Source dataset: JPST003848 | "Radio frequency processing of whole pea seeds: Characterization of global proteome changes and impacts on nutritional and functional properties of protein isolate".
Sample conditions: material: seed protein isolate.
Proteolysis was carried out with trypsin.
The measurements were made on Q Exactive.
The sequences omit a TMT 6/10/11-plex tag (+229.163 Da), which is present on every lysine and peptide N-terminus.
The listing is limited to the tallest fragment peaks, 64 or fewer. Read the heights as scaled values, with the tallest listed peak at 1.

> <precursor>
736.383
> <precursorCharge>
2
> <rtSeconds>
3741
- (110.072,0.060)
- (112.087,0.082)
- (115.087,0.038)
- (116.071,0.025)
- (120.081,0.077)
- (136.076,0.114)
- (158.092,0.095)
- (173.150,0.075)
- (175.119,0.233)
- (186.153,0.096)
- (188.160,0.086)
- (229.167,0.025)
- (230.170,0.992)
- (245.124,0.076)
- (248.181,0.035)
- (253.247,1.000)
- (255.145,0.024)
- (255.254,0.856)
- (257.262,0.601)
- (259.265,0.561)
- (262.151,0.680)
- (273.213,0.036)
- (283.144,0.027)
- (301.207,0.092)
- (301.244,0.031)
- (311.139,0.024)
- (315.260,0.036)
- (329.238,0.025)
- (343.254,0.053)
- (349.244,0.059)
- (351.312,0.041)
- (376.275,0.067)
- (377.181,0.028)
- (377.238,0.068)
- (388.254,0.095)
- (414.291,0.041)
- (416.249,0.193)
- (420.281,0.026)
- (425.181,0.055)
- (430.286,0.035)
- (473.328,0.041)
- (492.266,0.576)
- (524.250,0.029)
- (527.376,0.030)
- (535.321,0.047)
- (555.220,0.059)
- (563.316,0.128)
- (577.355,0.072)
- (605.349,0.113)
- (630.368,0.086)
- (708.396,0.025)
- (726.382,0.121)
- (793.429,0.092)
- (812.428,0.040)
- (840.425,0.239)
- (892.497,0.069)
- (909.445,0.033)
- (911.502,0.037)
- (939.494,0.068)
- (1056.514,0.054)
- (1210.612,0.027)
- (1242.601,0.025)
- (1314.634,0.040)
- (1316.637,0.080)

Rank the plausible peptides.
WFYNVVGDSR [0.99]

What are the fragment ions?
ion	m/z
y1	175.119
y2	262.151
y3	377.181
y8	909.445
y9	1056.514
b1	416.249
b2	563.316
b3	726.382
b4	840.425
b5	939.494
b8	1210.612
y1-NH3	158.092
y2-NH3	245.124
a1	388.254
a2	535.321
a4	812.428
a5	911.502
int. FYN	425.181
int. FYNV	524.250
R-NH3 immonium	112.087
F immonium	120.081
Y immonium	136.076
intact tag	230.170

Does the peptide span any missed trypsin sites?
Missed cleavages: none.

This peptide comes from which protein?
acetate--CoA ligase (KIW84_033054, A0A9D4Y095, Pisum sativum), residues 503 to 512.